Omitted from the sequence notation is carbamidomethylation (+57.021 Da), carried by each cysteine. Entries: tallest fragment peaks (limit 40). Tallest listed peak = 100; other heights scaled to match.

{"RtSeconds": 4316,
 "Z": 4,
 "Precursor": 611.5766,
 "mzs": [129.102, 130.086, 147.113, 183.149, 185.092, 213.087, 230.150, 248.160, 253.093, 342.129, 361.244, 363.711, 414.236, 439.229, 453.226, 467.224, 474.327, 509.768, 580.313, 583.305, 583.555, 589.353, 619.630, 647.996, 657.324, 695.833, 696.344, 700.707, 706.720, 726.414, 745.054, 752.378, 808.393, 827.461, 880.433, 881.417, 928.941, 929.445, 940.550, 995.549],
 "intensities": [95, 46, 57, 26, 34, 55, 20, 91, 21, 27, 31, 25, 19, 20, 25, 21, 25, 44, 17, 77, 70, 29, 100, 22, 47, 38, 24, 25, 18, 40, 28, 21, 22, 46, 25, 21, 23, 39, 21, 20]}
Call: LPDEGKLQHLENELTHDIITK
Estimated probability: 0.99
Elemental formula: C107H175N29O36 | Precursor error: +0.8 ppm | Matched intensity: 71% | Cleavages seen: 12 of 20 | From protein: Alpha-1-antitrypsin (SERPINA1, P01009) | Protein's organism: Homo sapiens | Precursor neutral mass: 2442.277 Da
Matched peaks:
mz,ion
147.113,y1
248.160,y2
361.244,y3
474.327,y4
589.353,y5
726.414,y6
363.711,y6++
827.461,y7
414.236,y7++
940.550,y8
706.720,y18+++
745.054,y19+++
583.305,y20++++
509.768,b9++
752.378,b13++
657.324,b17+++
129.102,y1-H2O
130.086,y1-NH3
230.150,y2-H2O
183.149,a2
185.092,int. PD-CO
213.087,int. PD
253.093,int. HD
342.129,int. PDE
467.224,int. LTHD
583.555,y20++++ 13C

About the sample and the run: Sample organism: Homo sapiens. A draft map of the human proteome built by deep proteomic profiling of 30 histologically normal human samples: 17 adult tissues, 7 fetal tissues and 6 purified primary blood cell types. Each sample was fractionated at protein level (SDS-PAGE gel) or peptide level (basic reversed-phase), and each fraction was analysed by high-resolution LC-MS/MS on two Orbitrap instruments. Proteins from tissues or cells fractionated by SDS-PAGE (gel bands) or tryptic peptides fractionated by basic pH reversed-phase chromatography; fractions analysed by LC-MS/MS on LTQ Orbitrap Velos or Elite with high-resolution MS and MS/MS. The sample: clinical group: histologically normal; time: fetal; material: gut; extract: basic reversed-phase peptide fractionation; method: basic reversed-phase fractionation, LTQ Orbitrap Elite; fraction: 06. The data were collected using HCD fragmentation.